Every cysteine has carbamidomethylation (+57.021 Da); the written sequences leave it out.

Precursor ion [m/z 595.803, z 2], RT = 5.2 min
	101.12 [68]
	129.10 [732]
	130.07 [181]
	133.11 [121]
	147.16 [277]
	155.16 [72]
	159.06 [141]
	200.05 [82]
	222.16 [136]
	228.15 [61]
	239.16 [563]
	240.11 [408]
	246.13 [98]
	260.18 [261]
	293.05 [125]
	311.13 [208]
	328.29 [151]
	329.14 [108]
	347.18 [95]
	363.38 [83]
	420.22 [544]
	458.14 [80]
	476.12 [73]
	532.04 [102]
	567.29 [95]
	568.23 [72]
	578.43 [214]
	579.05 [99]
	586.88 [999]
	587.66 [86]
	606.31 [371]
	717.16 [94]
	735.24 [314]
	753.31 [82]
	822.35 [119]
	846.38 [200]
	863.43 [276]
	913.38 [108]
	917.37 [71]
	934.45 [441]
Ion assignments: 101.12 (a1), 129.10 (y1-H2O), 147.16 (y1), 159.06 (W immonium), 239.16 (b2-H2O), 260.18 (y2), 311.13 (b3-NH3), 328.29 (b3), 420.22 (y3), 532.04 (y8++), 567.29 (b5-H2O), 586.88 (prec-H2O++), 606.31 (y4), 735.24 (y5), 753.31 (b6-H2O), 846.38 (y6-NH3), 863.43 (y6), 913.38 (b7-H2O), 917.37 (y7-NH3), 934.45 (y7)
Ranking:
1. QKAQEWCIK (very strong)
Mods: only the fixed ones | Share of listed intensity explained: 71% | Backbone bonds with an ion: 8 of 8 | Precursor neutral mass: 1189.591 Da

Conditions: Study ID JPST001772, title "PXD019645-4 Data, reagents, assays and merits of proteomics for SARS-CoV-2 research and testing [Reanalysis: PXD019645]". Protein digestion was performed with trypsin. Instrument | Orbitrap Fusion Lumos. Fragment m/z values are accurate only to about 0.5.